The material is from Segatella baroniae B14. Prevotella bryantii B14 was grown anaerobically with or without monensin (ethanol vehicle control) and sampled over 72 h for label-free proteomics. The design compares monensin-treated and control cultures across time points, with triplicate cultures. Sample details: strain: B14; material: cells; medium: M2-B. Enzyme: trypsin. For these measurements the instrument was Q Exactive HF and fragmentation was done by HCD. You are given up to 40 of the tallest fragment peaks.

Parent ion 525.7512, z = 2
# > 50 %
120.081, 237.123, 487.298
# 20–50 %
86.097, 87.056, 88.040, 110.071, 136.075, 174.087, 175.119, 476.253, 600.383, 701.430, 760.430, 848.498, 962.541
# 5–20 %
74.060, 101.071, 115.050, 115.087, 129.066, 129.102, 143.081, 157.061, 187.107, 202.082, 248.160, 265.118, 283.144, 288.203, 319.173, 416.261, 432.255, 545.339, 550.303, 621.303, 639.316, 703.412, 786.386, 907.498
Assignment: TYFYPMTK
Probability: 0.99
Modifications: none
Chemical formula: C51H71N9O13S
Precursor error: -1.3 ppm
Explained intensity: 34%
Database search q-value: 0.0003
Protein: Fumarate hydratase class I (fumB, D8DVN2)
Measured neutral mass: 1049.488 Da
Stretches of unproven order: T1-Y2, P5-M6, T7-K8
Annotation: 248.160: y_2, 476.253: y_4, 639.316: y_5, 786.386: y_6, 265.118: b_2, 129.102: y_1-H2O, 621.303: y_5-H2O, 74.060: a_1, 237.123: a_2, 120.081: imm(F), 136.075: imm(Y)
Apparently also in the isolation window: AAFGGTLIGSR, 2+, precursor 525.29. Ions: 143.081: b_2, 175.119: y_1, 319.173: y_3, 432.255: y_4, 545.339: y_5, 703.412: y_7, 760.430: y_8, 907.498: y_9